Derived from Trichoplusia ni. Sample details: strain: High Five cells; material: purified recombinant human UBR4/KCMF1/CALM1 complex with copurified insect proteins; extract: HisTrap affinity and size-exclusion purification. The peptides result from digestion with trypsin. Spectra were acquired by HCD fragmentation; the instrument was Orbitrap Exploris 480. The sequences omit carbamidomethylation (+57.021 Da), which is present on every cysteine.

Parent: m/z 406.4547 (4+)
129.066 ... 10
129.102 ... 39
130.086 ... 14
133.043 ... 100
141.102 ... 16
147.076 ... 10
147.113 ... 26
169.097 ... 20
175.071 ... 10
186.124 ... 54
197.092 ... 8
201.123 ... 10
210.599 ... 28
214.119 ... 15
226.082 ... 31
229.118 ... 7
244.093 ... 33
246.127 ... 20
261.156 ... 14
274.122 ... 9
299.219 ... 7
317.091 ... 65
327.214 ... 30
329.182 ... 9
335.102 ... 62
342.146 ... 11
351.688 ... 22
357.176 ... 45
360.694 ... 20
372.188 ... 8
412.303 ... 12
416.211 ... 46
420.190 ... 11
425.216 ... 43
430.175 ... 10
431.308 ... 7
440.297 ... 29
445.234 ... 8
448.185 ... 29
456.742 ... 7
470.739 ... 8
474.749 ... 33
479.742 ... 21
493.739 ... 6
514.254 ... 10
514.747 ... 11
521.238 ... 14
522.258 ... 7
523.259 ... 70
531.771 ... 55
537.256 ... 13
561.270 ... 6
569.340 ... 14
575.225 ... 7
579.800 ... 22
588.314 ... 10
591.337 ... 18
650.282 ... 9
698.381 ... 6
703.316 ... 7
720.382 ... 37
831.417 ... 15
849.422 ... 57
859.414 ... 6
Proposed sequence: SSCLLNVEECRKK [very strong]
PTMs: only the fixed ones
Error: -1.2 ppm
Explained intensity: 68%
Source protein: E3 ubiquitin-protein ligase (LOC113507692, A0A7E5WZW1)
Protein positions: 254-266
Order not shown by the fragments: R11-K12
Fragment matches:
133.043: C(cam) immonium
523.259: y8-NH3++
317.091: b3-H2O
335.102: b3
849.422: y6
531.771: y8++
186.124: internal NV-CO
416.211: y6-H2O++
425.216: y6++
129.102: y1-H2O
720.382: y5
474.749: y7++
448.185: b4
147.113: y1
579.800: y9-NH3++
351.688: y5-H2O++
360.694: y5++
246.127: internal CL-CO
591.337: y4
831.417: y6-H2O
214.119: internal NV
130.086: y1-NH3
420.190: a4
147.076: a2
588.314: y9++
430.175: b4-H2O
201.123: internal VE-CO
175.071: b2
274.122: internal CL
445.234: internal CRK
229.118: internal VE
575.225: internal EECR
431.308: y3
561.270: b5